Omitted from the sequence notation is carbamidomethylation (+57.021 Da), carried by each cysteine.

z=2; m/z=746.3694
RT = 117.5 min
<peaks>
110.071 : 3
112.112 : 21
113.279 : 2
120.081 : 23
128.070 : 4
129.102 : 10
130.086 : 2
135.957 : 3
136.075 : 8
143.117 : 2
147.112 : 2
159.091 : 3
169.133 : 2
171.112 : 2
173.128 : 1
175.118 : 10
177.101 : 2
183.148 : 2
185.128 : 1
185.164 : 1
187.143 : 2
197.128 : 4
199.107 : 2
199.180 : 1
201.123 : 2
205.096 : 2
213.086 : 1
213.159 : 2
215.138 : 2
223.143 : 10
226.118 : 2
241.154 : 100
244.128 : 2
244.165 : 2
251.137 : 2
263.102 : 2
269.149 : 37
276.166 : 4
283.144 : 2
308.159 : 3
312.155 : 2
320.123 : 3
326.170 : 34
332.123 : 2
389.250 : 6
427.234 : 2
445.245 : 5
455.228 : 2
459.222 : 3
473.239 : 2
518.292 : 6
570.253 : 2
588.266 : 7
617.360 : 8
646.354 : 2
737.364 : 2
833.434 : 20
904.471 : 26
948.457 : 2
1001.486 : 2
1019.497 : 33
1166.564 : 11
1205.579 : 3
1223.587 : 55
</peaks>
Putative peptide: (+26)-ELGFDASEVELTR (0.80)
Precursor neutral mass: 1490.724 Da
Peak assignments: {"imm F": 120.081, "a1": 128.070, "int. LG-CO": 143.117, "int. LG": 171.112, "y1": 175.118, "int. GF-CO": 177.101, "int. LT-CO": 187.143, "int. LT-H2O": 197.128, "int. GF": 205.096, "int. LT": 215.138, "a2": 241.154, "b2-H2O": 251.137, "int. FD": 263.102, "b2": 269.149, "y2": 276.166, "b3-H2O": 308.159, "int. GFD": 320.123, "b3": 326.170, "y3": 389.250, "a4": 445.245, "b4-H2O": 455.228, "b4": 473.239, "y4": 518.292, "b5-H2O": 570.253, "b5": 588.266, "y5": 617.360, "prec-H2O^2": 737.364, "y7": 833.434, "y8": 904.471, "y9-H2O": 1001.486, "y9": 1019.497, "y10": 1166.564, "y11-H2O": 1205.579, "y11": 1223.587}

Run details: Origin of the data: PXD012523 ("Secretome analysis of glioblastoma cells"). Biological source: Homo sapiens. Sample details: strain: LN308 glioblastoma cell line; material: conditioned medium (secretome); medium: serum-free DMEM; extract: ethanol-precipitated proteins, tryptic digest. Proteolysis was carried out with trypsin. Note that the data were acquired on Q Exactive with HCD fragmentation.